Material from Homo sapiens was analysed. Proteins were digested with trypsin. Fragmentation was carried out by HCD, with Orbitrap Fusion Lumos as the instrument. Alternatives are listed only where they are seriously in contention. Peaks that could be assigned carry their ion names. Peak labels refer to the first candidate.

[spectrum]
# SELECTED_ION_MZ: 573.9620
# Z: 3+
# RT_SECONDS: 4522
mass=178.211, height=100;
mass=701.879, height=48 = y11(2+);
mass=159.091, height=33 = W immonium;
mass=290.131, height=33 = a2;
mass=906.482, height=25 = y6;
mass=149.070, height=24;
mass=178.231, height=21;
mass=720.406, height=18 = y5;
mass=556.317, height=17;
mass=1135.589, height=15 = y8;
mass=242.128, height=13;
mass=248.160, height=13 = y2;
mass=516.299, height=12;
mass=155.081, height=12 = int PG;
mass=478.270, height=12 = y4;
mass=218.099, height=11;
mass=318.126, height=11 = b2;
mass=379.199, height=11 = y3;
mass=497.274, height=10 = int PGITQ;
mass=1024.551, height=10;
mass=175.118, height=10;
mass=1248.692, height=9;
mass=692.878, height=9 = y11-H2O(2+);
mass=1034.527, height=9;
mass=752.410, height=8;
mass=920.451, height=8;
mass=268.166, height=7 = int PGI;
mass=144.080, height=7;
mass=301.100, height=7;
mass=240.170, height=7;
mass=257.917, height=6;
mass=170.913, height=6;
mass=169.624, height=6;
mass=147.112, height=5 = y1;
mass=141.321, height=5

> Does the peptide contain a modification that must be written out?
Yes: a diglycine remnant of ubiquitin on K9.

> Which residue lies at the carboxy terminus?
Lysine (K).

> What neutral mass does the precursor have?
1718.864 Da [(m/z − 1.00728) × 3].

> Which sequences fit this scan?
  WMPGITQWK[GG]VMTK [99%]

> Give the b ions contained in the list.
b2.

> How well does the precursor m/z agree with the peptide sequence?
The m/z calculates to 573.9618, so the error is +0.3 ppm.